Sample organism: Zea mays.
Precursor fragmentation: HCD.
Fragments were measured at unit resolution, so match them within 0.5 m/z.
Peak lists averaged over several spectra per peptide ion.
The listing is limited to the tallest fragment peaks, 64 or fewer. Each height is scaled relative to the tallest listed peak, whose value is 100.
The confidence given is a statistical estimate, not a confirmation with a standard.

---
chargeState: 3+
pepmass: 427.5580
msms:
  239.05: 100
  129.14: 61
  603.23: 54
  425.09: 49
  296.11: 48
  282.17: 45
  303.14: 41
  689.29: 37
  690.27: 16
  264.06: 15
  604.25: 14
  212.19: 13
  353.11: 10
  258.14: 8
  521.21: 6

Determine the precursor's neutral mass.
That works out to 1279.652 Da: (m/z − 1.00728) × 3.

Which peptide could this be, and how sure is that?
THGQPASPTTVGK
Match probability: 0.99
Alternatives: -

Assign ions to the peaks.
- 303.14: y3
- 689.29: y7
- 239.05: b2
- 296.11: b3
- 521.21: b5
- 129.14: y1-H2O
- 690.27: y7+i

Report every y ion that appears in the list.
y3 and y7.

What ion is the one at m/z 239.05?
The signal at m/z 239.05 is annotated b2: the first 2 residues (TH), charge 1+.